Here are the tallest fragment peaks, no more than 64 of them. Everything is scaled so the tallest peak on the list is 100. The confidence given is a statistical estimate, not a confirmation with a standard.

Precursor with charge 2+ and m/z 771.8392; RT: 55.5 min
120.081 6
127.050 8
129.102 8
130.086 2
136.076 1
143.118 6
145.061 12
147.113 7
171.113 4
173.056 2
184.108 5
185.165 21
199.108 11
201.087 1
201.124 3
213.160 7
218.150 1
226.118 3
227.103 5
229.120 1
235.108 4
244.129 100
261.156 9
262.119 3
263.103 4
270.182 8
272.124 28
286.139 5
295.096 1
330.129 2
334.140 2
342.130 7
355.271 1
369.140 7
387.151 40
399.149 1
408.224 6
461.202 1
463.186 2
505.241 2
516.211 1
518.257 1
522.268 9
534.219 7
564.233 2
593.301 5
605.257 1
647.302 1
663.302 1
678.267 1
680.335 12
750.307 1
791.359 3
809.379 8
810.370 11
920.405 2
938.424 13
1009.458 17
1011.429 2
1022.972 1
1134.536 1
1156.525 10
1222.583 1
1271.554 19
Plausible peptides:
* [Carbamidomethyl]-DVDFAEESANFNK - fair
* D[Carbamidomethyl]VDFAEESANFNK - speculative
The peaks do not settle the modification site.
Neutral mass: 1541.664 Da
Fragment annotation, assuming the first:
244.13 → a2
387.15 → b3
272.12 → b2
1271.55 → y11
1009.46 → y9
938.42 → y8
680.34 → y6
145.06 → a1
1156.53 → y10
261.16 → y2
522.27 → y4
809.38 → y7
129.10 → y1-H2O
147.11 → y1
534.22 → b4
369.14 → b3-H2O
120.08 → F immonium
408.22 → y3
593.30 → y5
235.11 → internal-DF-CO
263.10 → internal-DF
262.12 → internal-NF
173.06 → b1
334.14 → internal-DFA
920.41 → y8-H2O
130.09 → y1-NH3
330.13 → internal-AEE
605.26 → b5
201.09 → internal-AE
516.21 → b4-H2O
461.20 → y8-NH3++

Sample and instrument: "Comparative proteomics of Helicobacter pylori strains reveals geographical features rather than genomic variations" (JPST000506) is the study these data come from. The sample: organism: Helicobacter pylori. Digestion protease: trypsin.